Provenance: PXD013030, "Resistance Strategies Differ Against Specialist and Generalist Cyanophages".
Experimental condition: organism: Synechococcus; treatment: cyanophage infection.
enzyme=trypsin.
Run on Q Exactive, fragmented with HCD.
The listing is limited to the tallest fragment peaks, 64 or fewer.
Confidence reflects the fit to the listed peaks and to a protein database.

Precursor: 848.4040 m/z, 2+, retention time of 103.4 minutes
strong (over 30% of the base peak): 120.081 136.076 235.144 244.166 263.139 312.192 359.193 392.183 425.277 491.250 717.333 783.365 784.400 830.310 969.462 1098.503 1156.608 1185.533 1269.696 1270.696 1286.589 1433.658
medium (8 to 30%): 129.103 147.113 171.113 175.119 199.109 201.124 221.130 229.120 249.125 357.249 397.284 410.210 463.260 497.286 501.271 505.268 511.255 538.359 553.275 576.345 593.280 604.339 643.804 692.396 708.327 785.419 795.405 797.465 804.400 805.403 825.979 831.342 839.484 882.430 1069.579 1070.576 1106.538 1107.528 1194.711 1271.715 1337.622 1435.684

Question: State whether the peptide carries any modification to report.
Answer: Nope.

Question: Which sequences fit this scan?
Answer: YVFTSESVTEGHPDK (high)

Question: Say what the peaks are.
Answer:
imm F: 120.081
y(1)-H2O: 129.103
imm Y: 136.076
y(1): 147.113
int VT: 201.124
int FT-CO: 221.130
a(2): 235.144
int FT: 249.125
b(2): 263.139
y(3): 359.193
y(7)^2: 392.183
b(3): 410.210
b(4): 511.255
y(5): 553.275
y(11)^2: 593.280
y(12)^2: 643.804
y(13)-H2O^2: 708.327
y(13)^2: 717.333
y(7): 783.365
y(8): 882.430
y(9): 969.462
y(10): 1098.503
y(11): 1185.533
y(12): 1286.589
b(12): 1337.622
y(13): 1433.658
Likely co-fragmented peptide: TPLIISGQVQRPQEK (2+), giving b(2) 199.109, b(3) 312.192, b(4) 425.277, y(4) 501.271, b(5) 538.359, y(9) 1069.579, y(10) 1156.608, y(11) 1269.696